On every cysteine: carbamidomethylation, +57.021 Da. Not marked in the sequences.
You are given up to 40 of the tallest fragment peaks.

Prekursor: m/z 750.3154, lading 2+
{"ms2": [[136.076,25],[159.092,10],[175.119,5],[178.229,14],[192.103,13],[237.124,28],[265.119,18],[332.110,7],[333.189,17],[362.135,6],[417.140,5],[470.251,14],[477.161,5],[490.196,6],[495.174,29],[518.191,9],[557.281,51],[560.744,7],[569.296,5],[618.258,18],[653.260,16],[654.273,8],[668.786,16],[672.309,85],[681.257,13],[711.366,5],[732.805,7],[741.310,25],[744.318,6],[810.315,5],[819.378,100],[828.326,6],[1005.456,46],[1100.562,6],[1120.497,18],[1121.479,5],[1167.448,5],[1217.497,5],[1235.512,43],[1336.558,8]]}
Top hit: YTDDWFN[+0.9840]SHGTR [almost certain, 99%]
Monoisotopic mass: 1498.6113 Da; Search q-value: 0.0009; Protein's organism: Mus musculus; Measured neutral mass: 1498.616 Da; Stretches of unproven order: G10-T11
Peak assignments: y7 at 819.38; y6 at 672.31; y5 at 557.28; y8 at 1005.46; y10 at 1235.51; b4 at 495.17; a2 at 237.12; p-H2O^2 at 741.31; imm Y at 136.08; b2 at 265.12; y10^2 at 618.26; y9 at 1120.50; y3 at 333.19; a5 at 653.26; y11^2 at 668.79; y4 at 470.25; b5 at 681.26; imm W at 159.09; int(TDDW) at 518.19; y11 at 1336.56; int(TDD) at 332.11; y9^2 at 560.74; b3-H2O at 362.14; b6 at 828.33; int(DDW) at 417.14; b6-H2O at 810.32; y10-H2O at 1217.50; y1 at 175.12; b9 at 1167.45; b4-H2O at 477.16

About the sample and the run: The analysed material came from Mus musculus. Proteins were subjected to digestion with trypsin. Instrument and fragmentation method: Orbitrap Fusion Lumos, HCD.